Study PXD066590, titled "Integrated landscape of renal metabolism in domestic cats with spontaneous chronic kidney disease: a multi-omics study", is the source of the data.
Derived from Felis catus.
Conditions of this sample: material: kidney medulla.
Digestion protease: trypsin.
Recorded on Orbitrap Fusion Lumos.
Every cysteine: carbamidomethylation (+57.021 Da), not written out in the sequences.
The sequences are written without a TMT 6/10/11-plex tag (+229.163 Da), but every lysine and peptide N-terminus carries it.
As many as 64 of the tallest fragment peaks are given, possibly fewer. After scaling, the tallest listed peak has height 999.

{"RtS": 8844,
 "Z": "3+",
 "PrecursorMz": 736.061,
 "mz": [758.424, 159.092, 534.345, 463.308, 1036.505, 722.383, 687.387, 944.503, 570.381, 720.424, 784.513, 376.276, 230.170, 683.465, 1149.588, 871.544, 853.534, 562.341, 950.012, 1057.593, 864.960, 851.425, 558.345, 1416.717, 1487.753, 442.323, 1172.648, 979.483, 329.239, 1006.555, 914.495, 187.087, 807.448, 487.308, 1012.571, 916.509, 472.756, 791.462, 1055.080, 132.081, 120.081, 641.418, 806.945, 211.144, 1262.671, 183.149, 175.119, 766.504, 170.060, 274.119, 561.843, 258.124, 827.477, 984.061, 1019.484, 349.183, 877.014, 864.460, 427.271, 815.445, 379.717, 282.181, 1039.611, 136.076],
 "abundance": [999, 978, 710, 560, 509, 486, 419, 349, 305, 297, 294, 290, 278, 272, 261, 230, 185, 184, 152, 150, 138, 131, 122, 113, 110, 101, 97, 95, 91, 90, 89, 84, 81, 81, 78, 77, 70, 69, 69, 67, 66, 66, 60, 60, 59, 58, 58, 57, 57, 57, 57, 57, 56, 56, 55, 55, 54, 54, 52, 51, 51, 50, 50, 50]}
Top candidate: ASVAEAWLLGQEPYLSSR, probability 99%
PTMs: only the fixed ones
Molecular formula: C97[13C]4H157N24[15N]O30
Calculated mass: 2205.1633 Da
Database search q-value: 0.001
From protein: Spectrin beta chain (SPTBN1, A0ABI7VQT8)
Residues: 2028-2045
Species: Felis catus
Cleavage: one end was not made by the enzyme
Residues the ladder does not order: A1-V3, P13-L15
Peak annotations: immonium Y 136.08; immonium W 159.09; y1+ 175.12; whole tag 230.17; internal-AW 258.12; y3+ 349.18; b3+ 487.31; b4+ 558.35; b5+ 687.39; y6+ 722.38; b6+ 758.42; y7+ 851.43; a7+ 916.51; b7+ 944.50; y8+ 979.48; y9-NH3+ 1019.48; y9+ 1036.51; b8+ 1057.59; y10+ 1149.59; y11+ 1262.67